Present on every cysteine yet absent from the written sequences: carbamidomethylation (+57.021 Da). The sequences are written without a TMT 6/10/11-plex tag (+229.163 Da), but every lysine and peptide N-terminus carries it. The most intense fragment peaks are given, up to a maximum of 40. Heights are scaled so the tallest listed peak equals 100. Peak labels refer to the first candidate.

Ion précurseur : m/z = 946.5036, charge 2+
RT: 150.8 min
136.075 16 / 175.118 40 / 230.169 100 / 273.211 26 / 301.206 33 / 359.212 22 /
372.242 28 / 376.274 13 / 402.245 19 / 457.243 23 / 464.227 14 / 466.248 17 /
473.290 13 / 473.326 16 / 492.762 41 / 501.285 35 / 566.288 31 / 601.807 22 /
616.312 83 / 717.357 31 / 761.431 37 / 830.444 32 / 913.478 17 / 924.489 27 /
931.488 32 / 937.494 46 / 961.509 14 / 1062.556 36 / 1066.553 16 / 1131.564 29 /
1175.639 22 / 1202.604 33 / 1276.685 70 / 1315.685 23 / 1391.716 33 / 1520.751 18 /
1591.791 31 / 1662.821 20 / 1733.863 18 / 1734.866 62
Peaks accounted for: 175.118 y1, 464.227 y4, 761.431 y7, 961.509 y9, 1062.556 y10, 1175.639 y11, 1276.685 y12, 1391.716 y13, 1520.751 y14, 1591.791 y15, 301.206 b1, 372.242 b2, 501.285 b3, 616.312 b4, 717.357 b5, 830.444 b6, 931.488 b7, 1131.564 b9, 1202.604 b10, 1315.685 b11, 913.478 b7-H2O, 273.211 a1, 473.290 a3, 937.494 precursor-H2O 2+, 230.169 cleaved tag
First choice: AAEDTLTAEALLSAMR (prob. 99%)
Calculated monoisotopic mass: 1890.9924 Da
Mass error: +0.1 ppm
Bond coverage: 12 of 15
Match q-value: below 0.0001
Source protein: Major facilitator superfamily (MFS) profile domain-containing protein (SLC22A12, A0ABI7ZDX3)
Taxon: Felis catus

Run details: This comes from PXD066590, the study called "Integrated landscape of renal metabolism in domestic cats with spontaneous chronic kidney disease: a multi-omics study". The sample was obtained from Felis catus. Sample conditions: material: kidney cortex. Peptides were produced with trypsin as the protease. Instrument for these spectra: Orbitrap Fusion Lumos.